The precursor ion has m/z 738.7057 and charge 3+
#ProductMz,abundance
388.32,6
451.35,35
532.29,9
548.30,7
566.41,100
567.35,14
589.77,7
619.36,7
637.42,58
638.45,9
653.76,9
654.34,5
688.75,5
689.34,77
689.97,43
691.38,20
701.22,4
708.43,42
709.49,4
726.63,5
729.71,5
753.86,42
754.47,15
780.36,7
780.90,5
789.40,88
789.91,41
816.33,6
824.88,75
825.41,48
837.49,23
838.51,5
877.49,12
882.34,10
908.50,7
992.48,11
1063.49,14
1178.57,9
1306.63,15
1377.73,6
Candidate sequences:
  (+304.21)-GETVDADADQAEAADK(+304.21): near certain, 99%
Modifications: a TMTpro tag on the N-terminus and a TMTpro tag on K16 | Formula: C79[13C]14H150N20[15N]4O37 | Theoretical neutral mass: 2213.0945 Da | Bond coverage: 11 of 15 | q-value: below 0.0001 | From protein: Protein GrpE (grpE, A0A291QC18) | Species: Streptomyces formicae | Observed mass: 2213.095 Da
Peak assignments: 451.35 (y1), 532.29 (b8^2), 548.30 (y2-H2O), 566.41 (y2), 567.35 (y2 isotope), 589.77 (b9^2), 619.36 (y3-H2O), 637.42 (y3), 638.45 (y3 isotope), 653.76 (b10^2), 689.34 (b11^2), 691.38 (b4), 708.43 (y4), 709.49 (y4 isotope), 753.86 (b12^2), 780.36 (b13-H2O^2), 789.40 (b13^2), 824.88 (b14^2), 837.49 (y5), 838.51 (y5 isotope), 877.49 (b6), 882.34 (b15^2), 908.50 (y6), 992.48 (b7), 1063.49 (b8), 1178.57 (b9), 1306.63 (b10), 1377.73 (b11)

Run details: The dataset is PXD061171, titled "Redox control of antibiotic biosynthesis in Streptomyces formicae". Sampled organism(s): Streptomyces formicae. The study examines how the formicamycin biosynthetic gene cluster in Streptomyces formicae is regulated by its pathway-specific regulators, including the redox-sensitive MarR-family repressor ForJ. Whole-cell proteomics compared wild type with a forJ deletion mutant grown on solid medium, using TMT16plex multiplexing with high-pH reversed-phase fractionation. Experimental condition: material: whole-cell biomass; medium: SFM agar; time: 5 days growth. Protease: trypsin. The peptide ions were fragmented by CID; the mass spectrometer was Orbitrap Eclipse. Low-resolution MS/MS; allow 0.5 m/z on fragment masses.